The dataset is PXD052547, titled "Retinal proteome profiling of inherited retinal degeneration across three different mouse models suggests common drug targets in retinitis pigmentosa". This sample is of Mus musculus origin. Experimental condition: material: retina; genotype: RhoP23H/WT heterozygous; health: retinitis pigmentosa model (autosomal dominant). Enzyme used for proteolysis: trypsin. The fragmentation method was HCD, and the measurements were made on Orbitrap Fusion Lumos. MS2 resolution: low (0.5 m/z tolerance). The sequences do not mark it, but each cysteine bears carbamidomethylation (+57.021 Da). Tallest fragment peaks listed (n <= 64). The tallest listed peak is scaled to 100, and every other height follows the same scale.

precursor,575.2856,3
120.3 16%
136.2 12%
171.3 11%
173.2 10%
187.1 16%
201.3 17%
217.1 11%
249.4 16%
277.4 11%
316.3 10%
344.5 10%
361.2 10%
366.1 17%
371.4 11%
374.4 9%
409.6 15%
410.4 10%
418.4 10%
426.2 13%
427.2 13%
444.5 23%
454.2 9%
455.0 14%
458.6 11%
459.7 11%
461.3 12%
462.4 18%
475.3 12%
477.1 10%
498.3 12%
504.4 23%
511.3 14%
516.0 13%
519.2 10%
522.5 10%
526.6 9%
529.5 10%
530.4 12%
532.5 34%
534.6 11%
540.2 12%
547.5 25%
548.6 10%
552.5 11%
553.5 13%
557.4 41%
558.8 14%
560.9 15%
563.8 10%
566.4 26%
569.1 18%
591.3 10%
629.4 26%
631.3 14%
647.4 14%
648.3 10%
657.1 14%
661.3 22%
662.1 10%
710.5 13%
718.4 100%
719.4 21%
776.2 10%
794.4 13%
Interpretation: EFPAAMFLVGEGGAAEK (0.99)
Mods: none
Calculated mass: 1722.8287 Da
Precursor error: +3.6 ppm
Intensity explained: 34%
Backbone bonds with an ion: 8 of 16
Source protein: Tubby-related protein 1 (Tulp1, Q9Z273)
Species: Mus musculus
Measured neutral mass: 1722.835 Da
Peak labels: y8 = 718.4, y6 or b10++ = 532.5, b6-H2O = 629.4, y7 = 661.3, y8 M+1 = 719.4, Imm-F = 120.3, y9++ = 409.6, b6 = 647.4, b4-H2O = 427.2, b7 = 794.4, b5-H2O = 498.3, y5 = 475.3, y4 = 418.4, y7 M+1 = 662.1, b3 = 374.4, b8++ = 454.2